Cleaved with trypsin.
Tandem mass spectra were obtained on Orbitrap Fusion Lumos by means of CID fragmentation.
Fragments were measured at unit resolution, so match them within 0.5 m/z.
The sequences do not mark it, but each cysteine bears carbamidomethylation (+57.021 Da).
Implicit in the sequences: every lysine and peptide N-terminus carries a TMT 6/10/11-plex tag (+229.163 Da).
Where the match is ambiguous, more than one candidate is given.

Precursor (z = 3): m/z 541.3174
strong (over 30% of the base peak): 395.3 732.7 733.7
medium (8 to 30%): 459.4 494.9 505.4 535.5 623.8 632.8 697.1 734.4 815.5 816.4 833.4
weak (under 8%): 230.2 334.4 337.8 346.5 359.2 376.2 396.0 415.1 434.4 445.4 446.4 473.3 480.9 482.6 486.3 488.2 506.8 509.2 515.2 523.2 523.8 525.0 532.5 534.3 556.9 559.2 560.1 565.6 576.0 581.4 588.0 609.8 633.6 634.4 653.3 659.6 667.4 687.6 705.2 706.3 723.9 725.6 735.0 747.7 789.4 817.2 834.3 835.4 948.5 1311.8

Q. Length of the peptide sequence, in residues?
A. Length: 8 residues.

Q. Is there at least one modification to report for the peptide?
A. No modifications to list.

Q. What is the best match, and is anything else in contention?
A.
1. SKDQAEEK 0.99

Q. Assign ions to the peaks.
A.
b_2^2: 337.8
y_1: 376.2
b_3^2: 395.3
b_4^2: 459.4
b_5^2: 494.9
y_2: 505.4
parent-18^3: 535.5
b_6^2: 559.2
b_7^2: 623.8
y_3: 634.4
y_7^2: 653.3
b_3: 789.4
y_5-18: 815.5
y_5-17: 816.4
y_5-17 isotope: 817.2
y_5: 833.4
y_5 isotope: 834.3
y_6: 948.5

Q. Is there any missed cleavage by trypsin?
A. Missed after K2; count 1.

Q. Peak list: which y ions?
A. y1, y2, y3, y5, y6 and y7.

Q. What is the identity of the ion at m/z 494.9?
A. Peak m/z 494.9 -> b_5^2: the first 5 residues (SKDQA), charge 2+.